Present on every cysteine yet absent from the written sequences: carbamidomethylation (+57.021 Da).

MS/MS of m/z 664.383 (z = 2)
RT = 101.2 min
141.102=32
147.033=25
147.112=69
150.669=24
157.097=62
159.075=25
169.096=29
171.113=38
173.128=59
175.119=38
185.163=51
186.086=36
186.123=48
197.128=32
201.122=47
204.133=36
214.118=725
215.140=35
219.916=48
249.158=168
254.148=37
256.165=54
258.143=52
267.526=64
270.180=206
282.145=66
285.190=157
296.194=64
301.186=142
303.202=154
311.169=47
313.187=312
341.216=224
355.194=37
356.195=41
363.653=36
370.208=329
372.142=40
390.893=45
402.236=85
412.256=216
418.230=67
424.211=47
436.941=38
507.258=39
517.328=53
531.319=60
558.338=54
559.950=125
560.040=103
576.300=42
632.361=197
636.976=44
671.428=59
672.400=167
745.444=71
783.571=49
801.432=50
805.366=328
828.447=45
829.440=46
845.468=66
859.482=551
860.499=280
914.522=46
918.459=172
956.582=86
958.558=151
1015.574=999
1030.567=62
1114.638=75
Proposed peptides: {"[Carbamyl]-GLVGVNLTLDGVK": "firm, 98%"}
Mods: carbamylation on the N-terminus
Theoretical neutral mass: 1326.7507 Da
Intensity explained: 53%
Source protein: ATP-citrate synthase (ACLY, P53396)
Residues: 70-82
Measured neutral mass: 1326.751 Da
Fragment assignments:
1015.574	y10
214.118	b2
859.482	y8
370.208	b4
313.187	b3
270.180	int(LVG)
632.361	y6
285.190	a3
303.202	y3
958.558	y9
1114.638	y11
745.444	y7
147.112	y1
418.230	y4
157.097	int(VG)
531.319	y5
256.165	int(VGV)
186.123	a2
215.140	int(LT)
197.128	int(LT-H2O)

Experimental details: Material from Homo sapiens was analysed. Recorded for this sample: strain: NB4; material: cells; medium: RPMI-1640; method: label-free nanoLC-MS/MS, Q Exactive, Top10 HCD. Peptide fragmentation: HCD.